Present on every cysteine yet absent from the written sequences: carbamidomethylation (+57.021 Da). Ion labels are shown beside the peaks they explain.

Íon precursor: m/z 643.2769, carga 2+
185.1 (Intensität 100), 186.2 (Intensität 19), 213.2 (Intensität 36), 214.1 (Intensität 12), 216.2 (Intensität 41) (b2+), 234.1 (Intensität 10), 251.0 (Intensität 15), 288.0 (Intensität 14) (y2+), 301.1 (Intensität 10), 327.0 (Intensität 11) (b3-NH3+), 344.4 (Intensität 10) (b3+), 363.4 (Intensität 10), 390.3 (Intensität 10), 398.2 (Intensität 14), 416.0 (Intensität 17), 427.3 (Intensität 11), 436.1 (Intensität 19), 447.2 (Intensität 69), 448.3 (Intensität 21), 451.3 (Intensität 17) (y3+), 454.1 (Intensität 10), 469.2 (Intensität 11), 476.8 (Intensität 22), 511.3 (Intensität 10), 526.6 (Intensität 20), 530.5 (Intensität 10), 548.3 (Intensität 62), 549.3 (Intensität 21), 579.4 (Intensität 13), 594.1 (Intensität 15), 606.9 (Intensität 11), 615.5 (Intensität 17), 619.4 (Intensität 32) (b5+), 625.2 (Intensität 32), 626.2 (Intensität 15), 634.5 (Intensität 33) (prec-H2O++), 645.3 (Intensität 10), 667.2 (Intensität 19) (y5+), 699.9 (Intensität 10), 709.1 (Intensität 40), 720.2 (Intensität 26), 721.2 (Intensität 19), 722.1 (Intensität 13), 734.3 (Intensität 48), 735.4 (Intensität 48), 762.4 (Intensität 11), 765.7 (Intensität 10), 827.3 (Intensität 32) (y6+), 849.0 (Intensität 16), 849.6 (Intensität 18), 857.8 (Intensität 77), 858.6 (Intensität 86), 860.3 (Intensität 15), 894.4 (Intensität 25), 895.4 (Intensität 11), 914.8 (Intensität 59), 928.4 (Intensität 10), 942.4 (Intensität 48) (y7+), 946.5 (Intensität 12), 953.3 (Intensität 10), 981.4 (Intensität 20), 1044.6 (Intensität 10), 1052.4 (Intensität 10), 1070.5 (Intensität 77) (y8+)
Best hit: SQQDCSEYLR
Probability correct: 99%
Mods: only the fixed ones
Calculated monoisotopic mass: 1284.5405 Da
Mass error: -0.9 ppm
Intensity explained: 21%
Source protein: Ubiquitin carboxyl-terminal hydrolase 38 (Usp38, Q8BW70)
Species: Mus musculus
Precursor neutral mass: 1284.539 Da
Stretches of unproven order: S1-Q2, S6-E7, L9-R10

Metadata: Origin (species): Mus musculus. The study asks which proteins the TP53 target E3 ubiquitin ligase RNF144B controls during suppression of transformation. Oncogene-expressing (E1A and HRas G12V) mouse embryonic fibroblasts carrying a control shRNA against Renilla luciferase or an shRNA against Rnf144b were compared by label-free steady-state proteomics in three biological replicates each. Sample details: material: oncogene-expressing (E1A, HRas G12V) mouse embryonic fibroblasts; genotype: Rnf144b knockdown (shRNA); medium: DMEM with 10% FBS. Peptides were generated by digestion with trypsin. Precursors were fragmented using HCD; instrument: Orbitrap Eclipse. Fragment m/z values are accurate only to about 0.5.